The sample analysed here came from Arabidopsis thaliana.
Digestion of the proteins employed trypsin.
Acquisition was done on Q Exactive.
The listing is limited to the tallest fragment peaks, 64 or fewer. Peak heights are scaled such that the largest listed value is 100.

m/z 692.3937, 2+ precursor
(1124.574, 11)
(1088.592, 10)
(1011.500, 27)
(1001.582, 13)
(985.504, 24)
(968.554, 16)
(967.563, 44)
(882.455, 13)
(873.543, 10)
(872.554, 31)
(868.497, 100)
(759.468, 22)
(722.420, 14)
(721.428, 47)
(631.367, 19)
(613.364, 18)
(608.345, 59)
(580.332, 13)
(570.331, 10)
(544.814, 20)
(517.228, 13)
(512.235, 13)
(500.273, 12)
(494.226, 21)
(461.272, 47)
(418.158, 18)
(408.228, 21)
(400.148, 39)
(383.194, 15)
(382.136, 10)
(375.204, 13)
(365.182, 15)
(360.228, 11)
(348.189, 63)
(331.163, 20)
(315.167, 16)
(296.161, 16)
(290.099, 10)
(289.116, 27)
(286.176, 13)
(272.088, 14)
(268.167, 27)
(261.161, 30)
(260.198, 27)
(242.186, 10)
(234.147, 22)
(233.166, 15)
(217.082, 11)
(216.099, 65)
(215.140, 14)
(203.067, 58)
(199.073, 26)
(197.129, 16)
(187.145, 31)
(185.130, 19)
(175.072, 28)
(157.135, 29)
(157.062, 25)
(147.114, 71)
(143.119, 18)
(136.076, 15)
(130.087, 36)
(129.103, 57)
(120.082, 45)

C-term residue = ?
K = lysine.

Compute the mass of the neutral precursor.
Neutral mass: 1382.773 Da; formula: (m/z − 1.00728) × 2.

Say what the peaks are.
m/z 147.114: y1
m/z 260.198: y2
m/z 631.367: y5
m/z 759.468: y6
m/z 872.554: y7
m/z 1001.582: y8
m/z 544.814: y9++
m/z 580.332: y10++
m/z 296.161: b3
m/z 383.194: b4
m/z 512.235: b5
m/z 882.455: b8
m/z 1011.500: b9
m/z 1124.574: b10
m/z 129.103: y1-H2O
m/z 130.087: y1-NH3
m/z 242.186: y2-H2O
m/z 613.364: y5-H2O
m/z 365.182: b4-H2O
m/z 494.226: b5-H2O
m/z 197.129: a2
m/z 268.167: a3
m/z 500.273: int. ELKE

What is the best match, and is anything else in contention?
[-17.0265]-QLASELKEELLK (0.99)

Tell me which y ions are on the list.
y1, y2, y5, y6, y7, y8, y9 and y10.

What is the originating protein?
Puromycin-sensitive aminopeptidase (MPA1, Q8H0S9), residues 659 to 670; the same sequence is also encoded elsewhere (other genes: 3).

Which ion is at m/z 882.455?
m/z 882.455 is due to b8, that is, the first 8 residues (QLASELKE), charge 1+.